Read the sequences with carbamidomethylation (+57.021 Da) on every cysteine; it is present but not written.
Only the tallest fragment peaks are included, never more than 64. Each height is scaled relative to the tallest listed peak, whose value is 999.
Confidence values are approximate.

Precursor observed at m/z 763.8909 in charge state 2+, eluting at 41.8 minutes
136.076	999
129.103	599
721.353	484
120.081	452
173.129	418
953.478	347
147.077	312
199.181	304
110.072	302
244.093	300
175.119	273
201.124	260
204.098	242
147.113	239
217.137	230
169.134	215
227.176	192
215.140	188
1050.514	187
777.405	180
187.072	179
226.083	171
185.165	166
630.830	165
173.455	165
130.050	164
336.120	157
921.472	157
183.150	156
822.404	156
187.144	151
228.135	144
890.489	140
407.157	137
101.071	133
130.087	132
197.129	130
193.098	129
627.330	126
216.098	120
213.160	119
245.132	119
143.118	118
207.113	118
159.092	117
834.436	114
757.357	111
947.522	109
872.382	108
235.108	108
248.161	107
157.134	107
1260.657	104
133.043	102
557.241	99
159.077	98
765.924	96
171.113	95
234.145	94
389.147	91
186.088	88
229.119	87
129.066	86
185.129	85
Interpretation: LLFEHHIFTGGAGQ
Confidence: fairly confident
PTMs: none
Elemental formula: C71H103N19O19
Calculated mass: 1525.7678 Da
Error: -0.3 ppm
Explained intensity: 24%
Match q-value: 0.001
Cleavage: one end was not made by the enzyme
Order not fixed by the main ion series: F3-H6, F8-A12
Interpreted peaks: {"101.071": "imm Q", "110.072": "imm H", "120.081": "imm F", "129.066": "y_1-H2O+", "130.050": "y_1-NH3+", "147.077": "y_1+", "186.088": "y_2-H2O+", "187.072": "y_2-NH3+", "199.181": "a_2+", "204.098": "y_2+", "216.098": "int. TGG", "227.176": "b_2+", "777.405": "b_6+", "890.489": "b_7+"}

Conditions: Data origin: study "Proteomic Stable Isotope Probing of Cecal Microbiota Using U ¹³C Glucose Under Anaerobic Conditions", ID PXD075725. Proteomic stable isotope probing was used to identify active members of mouse cecal microbiota that assimilate carbon from glucose. Cecal microbiota were incubated anaerobically in deoxygenated M9 medium with 100% U-13C glucose, and proteins were analysed by metaproteomics to measure 13C incorporation. Sample details: organism: mouse cecal microbiota; treatment: 100% U-13C glucose labelling; medium: deoxygenated M9 medium with 0.3 g/L sodium thioglycolate; setting: anaerobic incubation. The proteins had been digested by trypsin. Fragmentation by HCD; spectra measured on Orbitrap Fusion Lumos.